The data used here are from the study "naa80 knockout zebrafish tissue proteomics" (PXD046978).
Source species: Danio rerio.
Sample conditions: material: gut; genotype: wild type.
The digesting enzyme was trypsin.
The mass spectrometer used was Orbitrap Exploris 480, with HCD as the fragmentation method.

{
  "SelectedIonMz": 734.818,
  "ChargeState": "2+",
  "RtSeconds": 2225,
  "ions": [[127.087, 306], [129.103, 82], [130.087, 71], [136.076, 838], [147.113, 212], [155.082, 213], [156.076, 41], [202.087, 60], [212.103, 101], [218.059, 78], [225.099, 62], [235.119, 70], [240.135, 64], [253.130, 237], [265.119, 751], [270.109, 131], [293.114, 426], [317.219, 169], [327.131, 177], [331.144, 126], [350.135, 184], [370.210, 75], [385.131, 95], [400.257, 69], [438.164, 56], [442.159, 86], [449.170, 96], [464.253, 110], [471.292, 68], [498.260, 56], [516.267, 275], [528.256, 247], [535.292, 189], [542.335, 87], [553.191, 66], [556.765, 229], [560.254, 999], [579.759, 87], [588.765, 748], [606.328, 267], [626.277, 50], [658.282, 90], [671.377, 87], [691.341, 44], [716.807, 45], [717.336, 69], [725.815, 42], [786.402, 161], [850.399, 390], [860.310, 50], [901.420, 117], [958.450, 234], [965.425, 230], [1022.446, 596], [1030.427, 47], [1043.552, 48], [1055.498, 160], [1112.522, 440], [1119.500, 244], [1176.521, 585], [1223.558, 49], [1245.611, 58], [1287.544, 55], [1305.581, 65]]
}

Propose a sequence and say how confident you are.
YEGPGDDEAAM(ox)GIK, probability 0.99

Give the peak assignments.
y1 (147.113) | y3 (317.219) | y4 (464.253) | y5 (535.292) | y6 (606.328) | y8 (850.399) | y9 (965.425) | y10 (1022.446) | y11 (1119.500) | y11²⁺ (560.254) | y12 (1176.521) | y12²⁺ (588.765) | b2 (293.114) | b3 (350.135) | y1-H2O (129.103) | y1-NH3 (130.087) | y4-CH4SO (400.257) | y5-CH4SO (471.292) | y7-CH4SO (671.377) | y8-CH4SO (786.402) | y10-CH4SO (958.450) | y11-CH4SO (1055.498) | y11-CH4SO²⁺ (528.256) | y12-CH4SO (1112.522) | y12-CH4SO²⁺ (556.765) | y12-H2O²⁺ (579.759) | y13-H2O (1287.544) | a2 (265.119) | p-H2O²⁺ (725.815) | internal GP-CO (127.087) | internal GP (155.082) | internal GPG (212.103) | internal PGD (270.109) | internal GPGD (327.131) | Y immonium (136.076)

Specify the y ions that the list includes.
y1, y3, y4, y5, y6, y8, y9, y10, y11 and y12.

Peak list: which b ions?
b2 and b3.